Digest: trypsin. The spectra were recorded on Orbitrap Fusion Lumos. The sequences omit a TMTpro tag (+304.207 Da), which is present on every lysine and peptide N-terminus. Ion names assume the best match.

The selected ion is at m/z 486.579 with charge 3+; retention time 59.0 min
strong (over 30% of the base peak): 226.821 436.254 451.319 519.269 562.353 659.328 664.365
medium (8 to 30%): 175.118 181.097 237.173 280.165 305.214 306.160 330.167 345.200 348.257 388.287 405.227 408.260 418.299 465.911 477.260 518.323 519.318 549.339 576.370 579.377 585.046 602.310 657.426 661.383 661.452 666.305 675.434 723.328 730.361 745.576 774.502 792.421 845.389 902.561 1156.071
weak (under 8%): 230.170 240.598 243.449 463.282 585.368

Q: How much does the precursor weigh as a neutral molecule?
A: Neutral mass = 3 × (m/z − 1.00728) = 1456.715 Da.

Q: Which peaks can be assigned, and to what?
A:
ion	m/z
y1	175.118
intact tag	305.214
y2	306.160
y3	405.227
a1	408.260
b1	436.254
y4	519.269
b2	549.339
y5-CH4SO	602.310
y6-CH4SO	659.328
b3	664.365
y5	666.305
y6	723.328
y7-CH4SO	730.361
b5	792.421
y8-CH4SO	845.389

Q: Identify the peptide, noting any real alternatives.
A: {"MLDAGM(+15.99)NVMR": "almost certain"}